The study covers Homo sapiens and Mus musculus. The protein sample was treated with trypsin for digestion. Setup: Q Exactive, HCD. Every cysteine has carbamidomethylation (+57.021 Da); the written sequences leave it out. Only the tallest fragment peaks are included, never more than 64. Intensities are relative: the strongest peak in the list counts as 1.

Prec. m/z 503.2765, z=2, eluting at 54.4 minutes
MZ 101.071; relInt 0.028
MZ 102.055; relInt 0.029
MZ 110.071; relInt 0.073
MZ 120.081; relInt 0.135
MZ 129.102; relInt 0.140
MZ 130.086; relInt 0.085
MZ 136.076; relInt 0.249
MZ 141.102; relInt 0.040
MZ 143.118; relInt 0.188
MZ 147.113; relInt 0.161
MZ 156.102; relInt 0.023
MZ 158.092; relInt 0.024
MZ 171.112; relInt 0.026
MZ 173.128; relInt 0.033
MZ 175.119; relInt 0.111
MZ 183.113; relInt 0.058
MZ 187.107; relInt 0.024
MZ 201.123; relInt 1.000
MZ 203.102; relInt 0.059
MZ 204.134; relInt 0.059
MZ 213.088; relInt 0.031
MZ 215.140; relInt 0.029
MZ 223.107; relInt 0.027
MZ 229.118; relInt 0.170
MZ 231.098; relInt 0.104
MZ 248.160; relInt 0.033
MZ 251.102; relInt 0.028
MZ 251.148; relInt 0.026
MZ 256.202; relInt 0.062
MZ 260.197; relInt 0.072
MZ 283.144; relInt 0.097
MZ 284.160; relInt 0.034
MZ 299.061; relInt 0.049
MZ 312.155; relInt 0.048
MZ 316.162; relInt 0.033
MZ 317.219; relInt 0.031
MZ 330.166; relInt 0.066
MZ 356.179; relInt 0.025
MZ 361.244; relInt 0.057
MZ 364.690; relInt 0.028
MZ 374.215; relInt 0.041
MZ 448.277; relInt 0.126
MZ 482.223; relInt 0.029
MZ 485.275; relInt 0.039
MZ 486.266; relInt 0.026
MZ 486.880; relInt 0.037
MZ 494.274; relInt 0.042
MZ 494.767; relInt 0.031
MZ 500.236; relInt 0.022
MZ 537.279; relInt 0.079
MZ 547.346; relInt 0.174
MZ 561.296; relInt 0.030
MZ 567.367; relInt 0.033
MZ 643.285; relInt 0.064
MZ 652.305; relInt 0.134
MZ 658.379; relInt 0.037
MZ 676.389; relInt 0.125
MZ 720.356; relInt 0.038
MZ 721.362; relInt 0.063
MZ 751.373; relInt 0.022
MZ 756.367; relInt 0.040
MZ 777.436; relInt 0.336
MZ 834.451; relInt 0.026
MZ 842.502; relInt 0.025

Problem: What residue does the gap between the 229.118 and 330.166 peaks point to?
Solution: The distance between the peaks is 101.048, which fits the residue mass of threonine (T), 101.048.

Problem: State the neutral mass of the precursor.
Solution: 1004.538 Da, i.e. (m/z − 1.00728) × 2.

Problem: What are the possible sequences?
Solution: DLTEVSTLK
Match confidence: very high

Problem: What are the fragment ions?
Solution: a_2 at 201.123, y_7 at 777.436, y_5 at 547.346, b_2 at 229.118, y_1 at 147.113, y_1-H2O at 129.102, y_4 at 448.277, y_6 at 676.389, int. TE at 231.098, y_1-NH3 at 130.086, y_2 at 260.197, b_3 at 330.166, int. TE-CO at 203.102, y_3 at 361.244, b_3-H2O at 312.155, p-H2O^2 at 494.274, y_6-H2O at 658.379, int. TE-H2O at 213.088, p-NH3^2 at 494.767, int. LT at 215.140, imm. E at 102.055, int. VS at 187.107

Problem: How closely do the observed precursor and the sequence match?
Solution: Since the calculated m/z is 503.2768, the error works out to -0.5 ppm.

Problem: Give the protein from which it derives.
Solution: DCC-interacting protein 13-beta (APPL2, Q8NEU8, Homo sapiens), residues 122 to 130 (not unique: other genes encoding it, 1).

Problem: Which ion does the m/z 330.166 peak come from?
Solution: The ion at m/z 330.166 is b_3, corresponding to the first 3 residues (DLT), charge 1+.